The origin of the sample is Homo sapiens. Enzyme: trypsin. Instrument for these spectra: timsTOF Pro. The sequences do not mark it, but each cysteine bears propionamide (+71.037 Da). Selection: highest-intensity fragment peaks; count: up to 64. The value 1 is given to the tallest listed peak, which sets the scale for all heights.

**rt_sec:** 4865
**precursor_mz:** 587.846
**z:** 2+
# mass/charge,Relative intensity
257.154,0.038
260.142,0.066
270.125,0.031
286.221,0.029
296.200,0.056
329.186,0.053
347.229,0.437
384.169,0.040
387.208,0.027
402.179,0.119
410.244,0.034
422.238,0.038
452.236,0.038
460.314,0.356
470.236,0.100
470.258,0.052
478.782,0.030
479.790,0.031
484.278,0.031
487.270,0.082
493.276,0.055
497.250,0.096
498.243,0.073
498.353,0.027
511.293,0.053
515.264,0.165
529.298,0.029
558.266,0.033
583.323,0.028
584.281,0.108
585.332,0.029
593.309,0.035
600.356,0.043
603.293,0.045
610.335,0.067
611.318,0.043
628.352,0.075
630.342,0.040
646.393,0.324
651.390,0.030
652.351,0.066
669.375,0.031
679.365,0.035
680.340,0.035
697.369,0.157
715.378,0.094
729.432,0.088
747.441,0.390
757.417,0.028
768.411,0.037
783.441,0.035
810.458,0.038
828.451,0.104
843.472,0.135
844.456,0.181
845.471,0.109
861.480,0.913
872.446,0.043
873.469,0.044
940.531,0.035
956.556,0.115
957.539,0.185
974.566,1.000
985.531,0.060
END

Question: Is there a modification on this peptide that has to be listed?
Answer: Nope.

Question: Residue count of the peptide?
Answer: 10 residues long.

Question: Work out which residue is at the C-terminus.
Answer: Lysine, K.

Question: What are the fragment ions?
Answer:
347.229	y3
460.314	y4
646.393	y5
747.441	y6
861.480	y7
974.566	y8
529.298	b5
715.378	b6
729.432	y6-H2O
843.472	y7-H2O
844.456	y7-NH3
422.238	y7-H2O++
956.556	y8-H2O
957.539	y8-NH3
478.782	y8-H2O++
296.200	b3-H2O
410.244	b4-H2O
511.293	b5-H2O
697.369	b6-H2O
810.458	b7-H2O
384.169	internal NTW-H2O
402.179	internal NTW
515.264	internal LNTW

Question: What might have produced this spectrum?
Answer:
1. SILNTWISLK 99%